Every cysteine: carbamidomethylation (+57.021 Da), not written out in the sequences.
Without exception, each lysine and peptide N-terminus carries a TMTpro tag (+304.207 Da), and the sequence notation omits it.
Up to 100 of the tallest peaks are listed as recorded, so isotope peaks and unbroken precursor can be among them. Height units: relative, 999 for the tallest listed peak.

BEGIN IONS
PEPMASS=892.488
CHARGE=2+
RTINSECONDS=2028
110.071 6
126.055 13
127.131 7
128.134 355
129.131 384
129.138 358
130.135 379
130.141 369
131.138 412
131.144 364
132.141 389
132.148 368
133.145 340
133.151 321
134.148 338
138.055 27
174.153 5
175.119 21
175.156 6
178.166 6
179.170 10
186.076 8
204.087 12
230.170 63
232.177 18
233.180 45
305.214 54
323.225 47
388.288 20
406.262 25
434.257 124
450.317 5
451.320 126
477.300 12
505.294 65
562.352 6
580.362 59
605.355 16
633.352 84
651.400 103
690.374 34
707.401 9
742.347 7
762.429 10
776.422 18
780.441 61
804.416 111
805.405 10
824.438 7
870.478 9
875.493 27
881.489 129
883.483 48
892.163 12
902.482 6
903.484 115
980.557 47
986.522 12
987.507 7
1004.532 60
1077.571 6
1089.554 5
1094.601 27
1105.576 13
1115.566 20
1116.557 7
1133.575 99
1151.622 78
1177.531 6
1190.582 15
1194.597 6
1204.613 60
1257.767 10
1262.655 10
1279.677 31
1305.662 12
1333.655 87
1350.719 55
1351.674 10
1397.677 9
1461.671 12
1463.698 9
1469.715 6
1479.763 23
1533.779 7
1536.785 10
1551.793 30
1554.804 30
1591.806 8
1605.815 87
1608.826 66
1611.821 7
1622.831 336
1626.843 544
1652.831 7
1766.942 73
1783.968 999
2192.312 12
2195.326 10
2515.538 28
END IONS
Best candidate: EAQGNVTEAEK
Conf.: firm
Modified residues: only the fixed ones | Share of listed intensity explained: 81% | Backbone bonds with an ion: 10 of 10 | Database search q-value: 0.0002 | Source protein: Mitochondrial potassium channel (Ccdc51, Q5PPN7) | Residues: 97-107
Peak annotations:
* 127.131 = reporter
* 128.134 = reporter
* 129.131 = reporter
* 129.138 = reporter
* 130.135 = reporter
* 130.141 = reporter
* 131.138 = reporter
* 131.144 = reporter
* 132.141 = reporter
* 132.148 = reporter
* 133.145 = reporter
* 133.151 = reporter
* 134.148 = reporter
* 305.214 = intact tag
* 406.262 = a1
* 434.257 = b1
* 451.320 = y1
* 477.300 = a2
* 505.294 = b2
* 562.352 = y2-H2O
* 580.362 = y2
* 605.355 = a3
* 633.352 = b3
* 651.400 = y3
* 690.374 = b4
* 762.429 = y4-H2O
* 776.422 = a5
* 780.441 = y4
* 804.416 = b5
* 875.493 = a6
* 881.489 = y5
* 883.483 = precursor-H2O²⁺
* 903.484 = b6
* 980.557 = y6
* 986.522 = b7-H2O
* 987.507 = b7-NH3
* 1004.532 = b7
* 1077.571 = y7-NH3
* 1094.601 = y7
* 1105.576 = a8
* 1115.566 = b8-H2O
* 1133.575 = b8
* 1151.622 = y8
* 1204.613 = b9
* 1262.655 = y9-NH3
* 1279.677 = y9
* 1305.662 = a10
* 1333.655 = b10
* 1350.719 = y10
* 1783.968 = precursor

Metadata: Source organism: Rattus norvegicus. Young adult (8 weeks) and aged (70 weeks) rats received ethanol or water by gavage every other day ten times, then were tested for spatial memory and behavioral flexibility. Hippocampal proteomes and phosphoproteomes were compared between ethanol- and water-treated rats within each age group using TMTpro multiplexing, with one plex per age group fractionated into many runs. Sample conditions: material: hippocampus; time: aged (70 weeks old at start); tmt mix: ethanol gavage and water gavage rats; fraction: 12. Proteolysis was carried out with trypsin. Instrument for these spectra: Q Exactive HF.